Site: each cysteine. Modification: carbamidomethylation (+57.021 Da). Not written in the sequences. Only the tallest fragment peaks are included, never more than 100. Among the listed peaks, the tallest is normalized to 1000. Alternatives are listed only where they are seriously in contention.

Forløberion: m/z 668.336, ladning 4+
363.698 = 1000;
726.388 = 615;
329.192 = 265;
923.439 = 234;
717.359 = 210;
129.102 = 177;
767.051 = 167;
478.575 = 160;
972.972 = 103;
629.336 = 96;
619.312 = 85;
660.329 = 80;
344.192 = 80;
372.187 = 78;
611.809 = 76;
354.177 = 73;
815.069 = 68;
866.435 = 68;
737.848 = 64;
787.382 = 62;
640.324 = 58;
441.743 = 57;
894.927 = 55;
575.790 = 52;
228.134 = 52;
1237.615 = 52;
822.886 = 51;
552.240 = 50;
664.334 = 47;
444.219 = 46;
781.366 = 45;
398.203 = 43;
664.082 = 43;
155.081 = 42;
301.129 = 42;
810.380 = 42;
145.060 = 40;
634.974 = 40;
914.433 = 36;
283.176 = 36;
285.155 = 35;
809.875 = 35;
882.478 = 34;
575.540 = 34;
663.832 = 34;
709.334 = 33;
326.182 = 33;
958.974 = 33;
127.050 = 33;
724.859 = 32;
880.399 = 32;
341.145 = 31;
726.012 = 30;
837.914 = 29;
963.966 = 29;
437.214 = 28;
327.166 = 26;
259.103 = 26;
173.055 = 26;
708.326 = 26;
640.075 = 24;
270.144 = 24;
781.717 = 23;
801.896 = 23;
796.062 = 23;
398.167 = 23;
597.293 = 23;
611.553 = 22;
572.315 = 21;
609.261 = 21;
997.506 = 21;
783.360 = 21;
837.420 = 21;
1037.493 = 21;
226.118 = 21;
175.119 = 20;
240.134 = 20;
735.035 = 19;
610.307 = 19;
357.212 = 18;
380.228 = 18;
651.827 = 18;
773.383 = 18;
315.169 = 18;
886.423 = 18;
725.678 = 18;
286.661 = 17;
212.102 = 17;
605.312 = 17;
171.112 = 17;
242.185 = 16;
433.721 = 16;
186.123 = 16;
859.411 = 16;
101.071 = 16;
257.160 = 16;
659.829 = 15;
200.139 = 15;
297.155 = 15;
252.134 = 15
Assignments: 363.698 is y(7)^2+, 726.388 is y(7), 329.192 is y(3), 923.439 is b(22)^2+, 717.359 is y(16)^2+, 767.051 is y(25)^3+, 478.575 is y(16)^3+, 972.972 is b(23)^2+, 629.336 is y(6), 619.312 is b(14)^2+, 344.192 is a(5), 372.187 is b(5), 611.809 is y(13)^2+, 354.177 is b(5)-H2O, 815.069 is y(27)^3+, 640.324 is y(14)^2+, 441.743 is y(9)^2+, 894.927 is b(21)^2+, 228.134 is b(3), 1237.615 is b(14), 664.334 is p-NH3^4+ isotope, 444.219 is y(4), 398.203 is int. PKGD, 664.082 is p-NH3^4+, 155.081 is int. PG, 145.060 is int. GS, 914.433 is b(22)-H2O^2+, 283.176 is int. GPK, 285.155 is b(4), 882.478 is y(9), 663.832 is p-H2O^4+, 127.050 is int. GS-H2O, 724.859 is b(17)^2+, 341.145 is int. GEPG, 963.966 is b(23)-H2O^2+, 437.214 is int. PGGPGA, 173.055 is int. GD, 801.896 is b(19)^2+, 796.062 is y(26)^3+, 398.167 is int. PGADG, 611.553 is y(27)^4+, 572.315 is y(5), 997.506 is y(10), 837.420 is b(20)^2+, 226.118 is int. PGA, 175.119 is y(1), 610.307 is b(14)-H2O^2+, 380.228 is int. PGPK, 773.383 is b(18)^2+, 315.169 is y(6)^2+, 286.661 is y(5)^2+, 212.102 is int. PGG, 171.112 is int. GL, 186.123 is int. KG, 257.160 is a(4), 659.829 is y(15)-H2O^2+, 200.139 is a(3), 252.134 is int. PGP
Best hit: GGLGSPGPKGDKGEPGGPGADGVPGKDGPR [99%]
Modified residues: none
Chemical formula: C112H180N36O40
Monoisotopic mass: 2669.3158 Da
Matched intensity: 76%
Source protein: Collagen alpha-1(III) chain (COL3A1, P02461)
Position in protein: 732-761
Species: Homo sapiens
Measured neutral mass: 2669.315 Da
Order not shown by the fragments: G1-L3, P6-E14, P15-G16, G28-P29

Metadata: The sample is from Homo sapiens. Sample details: method: strong cation exchange fractionation; extract: strong cation exchange peptide fraction; fraction: SCX fraction 5. Peptides were generated by digestion with trypsin. MS2 fragmentation method: HCD.